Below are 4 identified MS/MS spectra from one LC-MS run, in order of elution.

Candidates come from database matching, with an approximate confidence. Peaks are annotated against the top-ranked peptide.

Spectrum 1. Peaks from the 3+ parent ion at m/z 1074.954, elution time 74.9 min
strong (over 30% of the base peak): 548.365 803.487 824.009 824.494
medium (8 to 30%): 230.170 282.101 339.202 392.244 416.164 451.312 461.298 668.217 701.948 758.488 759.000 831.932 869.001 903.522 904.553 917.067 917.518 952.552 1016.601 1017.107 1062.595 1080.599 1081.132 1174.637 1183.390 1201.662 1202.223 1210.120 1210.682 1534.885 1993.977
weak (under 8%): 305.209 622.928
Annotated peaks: 392.244 is b1 | 451.312 is y1 | 461.298 is b3++ | 548.365 is y2 | 701.948 is b8++ | 758.488 is b9++ | 803.487 is y5 | 824.009 is b10++ | 904.553 is y6 | 917.067 is b11++ | 952.552 is b12++ | 1016.601 is b13++ | 1017.107 is b13++ isotope | 1062.595 is y8 | 1080.599 is b14++ | 1201.662 is b17-NH3++
Best hit: [+304.2071]-SPK[+304.2071]PLLTGLMWAQQGTTPGTPK[+304.2071] selected as M+1
Chance of being right: 85%
Other contenders: none close

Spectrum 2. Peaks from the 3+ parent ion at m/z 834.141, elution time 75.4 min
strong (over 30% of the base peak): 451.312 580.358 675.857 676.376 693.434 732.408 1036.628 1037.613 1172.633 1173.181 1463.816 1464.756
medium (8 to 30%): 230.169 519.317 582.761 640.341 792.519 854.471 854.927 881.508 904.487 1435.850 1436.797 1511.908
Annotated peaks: 451.312 is y1 | 580.358 is y2 | 640.341 is b9++ | 675.857 is b10++ | 693.434 is y3 | 732.408 is b11++ | 792.519 is y4 | 854.471 is b13++ | 1036.628 is y6 | 1463.816 is b11
Best hit: [+304.2071]-FSARPSSIEAIPFVIEK[+304.2071] selected as M+1
Chance of being right: 90%
Other contenders: none close

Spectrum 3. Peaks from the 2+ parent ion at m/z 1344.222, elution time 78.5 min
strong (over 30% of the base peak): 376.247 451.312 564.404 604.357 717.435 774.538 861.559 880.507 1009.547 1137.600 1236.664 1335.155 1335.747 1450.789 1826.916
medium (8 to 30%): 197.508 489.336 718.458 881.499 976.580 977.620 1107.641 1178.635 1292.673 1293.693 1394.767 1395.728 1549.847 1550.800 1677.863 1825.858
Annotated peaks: 376.247 is b1 | 451.312 is y1 | 489.336 is b2 | 564.404 is y2 | 604.357 is b3 | 717.435 is b4 | 774.538 is y4 | 861.559 is y5 | 880.507 is b5 | 976.580 is y6 | 1009.547 is b6 | 1107.641 is y7 | 1137.600 is b7 | 1236.664 is b8 | 1293.693 is b9 | 1394.767 is b10 | 1450.789 is y11 | 1549.847 is y12 | 1825.858 is b14
Best hit: [+304.2071]-AIDIYEQVGTNAMDSPLLK[+304.2071] selected as M+1
Chance of being right: 99%
Other contenders: none close

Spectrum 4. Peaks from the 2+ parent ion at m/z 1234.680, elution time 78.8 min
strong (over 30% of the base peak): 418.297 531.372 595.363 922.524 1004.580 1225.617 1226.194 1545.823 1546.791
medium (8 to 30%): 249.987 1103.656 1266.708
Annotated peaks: 418.297 is b1 | 531.372 is b2 | 595.363 is y3 | 922.524 is y6 | 1004.580 is b7 | 1103.656 is b8 | 1545.823 is b12
Best hit: [+304.2071]-LITSVADVVNNDPMVGSK[+304.2071] selected as M+1
Chance of being right: 90%
Other contenders: none close

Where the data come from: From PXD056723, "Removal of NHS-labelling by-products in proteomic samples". Organisms in this study: Homo sapiens and Bos taurus. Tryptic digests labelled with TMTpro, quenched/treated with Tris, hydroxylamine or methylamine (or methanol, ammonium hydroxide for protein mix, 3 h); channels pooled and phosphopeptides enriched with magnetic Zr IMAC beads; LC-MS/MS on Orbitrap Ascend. Sample conditions: strain: Expi293; material: cell line tryptic peptides; treatment: Tris quench. For digestion, trypsin was used. Instrument: Orbitrap Ascend; fragmentation: HCD.